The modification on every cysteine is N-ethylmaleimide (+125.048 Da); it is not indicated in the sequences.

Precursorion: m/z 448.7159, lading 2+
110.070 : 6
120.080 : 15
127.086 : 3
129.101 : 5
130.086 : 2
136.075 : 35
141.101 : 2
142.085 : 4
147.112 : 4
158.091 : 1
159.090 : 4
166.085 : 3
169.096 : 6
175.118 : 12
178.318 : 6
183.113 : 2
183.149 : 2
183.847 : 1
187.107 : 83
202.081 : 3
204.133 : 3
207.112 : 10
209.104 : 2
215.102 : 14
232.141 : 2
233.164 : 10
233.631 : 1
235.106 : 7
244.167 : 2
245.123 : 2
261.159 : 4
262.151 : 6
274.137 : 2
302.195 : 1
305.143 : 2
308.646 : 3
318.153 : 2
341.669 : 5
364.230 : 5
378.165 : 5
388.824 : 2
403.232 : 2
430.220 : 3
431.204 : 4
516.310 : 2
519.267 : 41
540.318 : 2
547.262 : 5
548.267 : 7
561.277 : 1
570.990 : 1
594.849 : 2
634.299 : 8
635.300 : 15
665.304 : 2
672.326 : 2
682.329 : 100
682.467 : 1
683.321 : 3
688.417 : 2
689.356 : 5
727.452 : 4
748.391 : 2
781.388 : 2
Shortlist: {"DVYAWSR": "high"}
Modifications: none | Molecular formula: C41H57N11O12 | Calculated monoisotopic mass: 895.4188 Da | Share of listed intensity explained: 66% | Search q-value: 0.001 | Source protein: Uracil-DNA glycosylase (UNG1, A0A061B9F8) | Organism: Rhodotorula toruloides | Residues the ladder does not order: D1-V2, A4-W5
Interpreted peaks:
682.329: y5
187.107: a2
519.267: y4
136.075: immonium Y
215.102: b2
175.118: y1
207.112: YA-CO internal
235.106: YA internal
262.151: y2
341.669: y5²⁺
378.165: b3
431.204: y3-NH3
159.090: immonium W
430.220: y3-H2O
665.304: y5-NH3
245.123: y2-NH3
158.091: y1-NH3

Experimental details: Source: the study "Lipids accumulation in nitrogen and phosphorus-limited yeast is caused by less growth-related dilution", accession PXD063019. The study covers Yarrowia lipolytica and Rhodotorula toruloides. enzyme=trypsin. Fragmentation used: HCD.